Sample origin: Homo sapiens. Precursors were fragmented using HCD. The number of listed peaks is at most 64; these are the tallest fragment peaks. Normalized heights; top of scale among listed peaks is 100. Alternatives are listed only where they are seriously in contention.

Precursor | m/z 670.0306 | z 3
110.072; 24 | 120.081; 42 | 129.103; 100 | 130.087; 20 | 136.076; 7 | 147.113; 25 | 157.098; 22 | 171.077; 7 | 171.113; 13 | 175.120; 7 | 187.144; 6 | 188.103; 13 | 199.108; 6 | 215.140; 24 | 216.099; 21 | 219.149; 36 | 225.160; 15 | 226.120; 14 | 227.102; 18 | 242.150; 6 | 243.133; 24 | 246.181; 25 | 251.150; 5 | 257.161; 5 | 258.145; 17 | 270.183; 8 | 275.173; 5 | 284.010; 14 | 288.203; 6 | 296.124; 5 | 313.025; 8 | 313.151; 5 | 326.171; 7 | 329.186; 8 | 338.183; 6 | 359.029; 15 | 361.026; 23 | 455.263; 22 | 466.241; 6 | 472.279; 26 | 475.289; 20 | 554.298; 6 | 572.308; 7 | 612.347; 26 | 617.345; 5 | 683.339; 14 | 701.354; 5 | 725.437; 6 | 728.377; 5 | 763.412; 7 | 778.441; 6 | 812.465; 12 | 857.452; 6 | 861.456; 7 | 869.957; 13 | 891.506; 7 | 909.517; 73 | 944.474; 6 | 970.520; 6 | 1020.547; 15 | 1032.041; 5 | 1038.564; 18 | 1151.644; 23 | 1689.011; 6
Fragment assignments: y1 147.11, y2 275.17, y4 475.29, y5 612.35, y6 725.44, y7 812.47, y8 909.52, y8(2+) 455.26, y9 1038.56, y10 1151.64, y15(2+) 869.96, b2 157.10, b3 270.18, b9 970.52, y1-17 130.09, y2-18 257.16, y2-17 258.15, y8-18 891.51, y9-18 1020.55, a2 129.10, int. EP-28 199.11, int. LE-28 215.14, int. EP 227.10, int. LQ 242.15, int. LE 243.13, int. LH 251.15, int. SLH 338.18, int. HSLQ 466.24, immonium H 110.07
Putative IDs: {"GVLEESNKIEPSLHSLQK": "very high, 99%"}
Calculated mass: 2007.0637 Da | Precursor error: +3.1 ppm | Share of listed intensity explained: 58% | Source protein: Protein-lysine methyltransferase METTL21C (METTL21C, Q5VZV1) | Location: 40-57 | Stretches of unproven order: G1-V2, E4-K8, S15-L16